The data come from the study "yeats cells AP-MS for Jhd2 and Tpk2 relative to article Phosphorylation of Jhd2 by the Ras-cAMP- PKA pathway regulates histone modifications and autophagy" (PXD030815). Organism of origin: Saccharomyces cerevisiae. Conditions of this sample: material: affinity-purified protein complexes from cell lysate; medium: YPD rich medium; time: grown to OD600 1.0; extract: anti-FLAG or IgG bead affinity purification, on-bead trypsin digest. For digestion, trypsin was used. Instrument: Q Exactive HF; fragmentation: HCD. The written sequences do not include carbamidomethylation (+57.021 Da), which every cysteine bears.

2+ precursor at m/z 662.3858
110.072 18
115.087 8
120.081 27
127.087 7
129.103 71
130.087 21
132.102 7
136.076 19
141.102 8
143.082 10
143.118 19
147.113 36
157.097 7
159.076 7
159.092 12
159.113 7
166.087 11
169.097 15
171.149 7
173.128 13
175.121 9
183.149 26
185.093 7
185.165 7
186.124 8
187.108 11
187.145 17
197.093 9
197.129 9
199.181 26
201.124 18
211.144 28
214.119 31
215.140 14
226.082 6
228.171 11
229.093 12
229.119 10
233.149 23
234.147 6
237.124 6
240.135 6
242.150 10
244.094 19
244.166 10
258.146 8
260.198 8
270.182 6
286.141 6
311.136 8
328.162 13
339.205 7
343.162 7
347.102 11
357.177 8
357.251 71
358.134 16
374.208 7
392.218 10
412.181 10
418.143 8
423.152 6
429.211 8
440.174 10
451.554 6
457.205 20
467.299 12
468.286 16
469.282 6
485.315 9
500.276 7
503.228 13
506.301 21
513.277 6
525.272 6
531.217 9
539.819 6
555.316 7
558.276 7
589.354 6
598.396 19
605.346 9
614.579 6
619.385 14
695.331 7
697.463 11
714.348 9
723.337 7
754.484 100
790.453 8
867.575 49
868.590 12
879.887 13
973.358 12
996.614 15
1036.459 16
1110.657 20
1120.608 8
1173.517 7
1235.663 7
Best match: VNNEIGVIQPIK
Chance of being right: 0.99
Formula: C59H102N16O18 | Mass error: +0.9 ppm | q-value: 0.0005 | Source protein: Cysteine desulfurase, mitochondrial (NFS1, P25374) | Order not fixed by the main ion series: V1-N2
Interpreted peaks: y1-H2O (129.103) | y1-NH3 (130.087) | y1 (147.113) | a2 (186.124) | b2-NH3 (197.093) | b2 (214.119) | y2 (260.198) | internal IGV (270.182) | b3-NH3 (311.136) | b3 (328.162) | internal IQP (339.205) | internal NEI (357.177) | y3 (357.251) | internal NNE (358.134) | a4 (429.211) | b4-NH3 (440.174) | b4 (457.205) | y4-H2O (467.299) | y4-NH3 (468.286) | y4 (485.315) | y5 (598.396) | y6 (697.463) | y7 (754.484) | y8 (867.575) | y9 (996.614) | y10 (1110.657)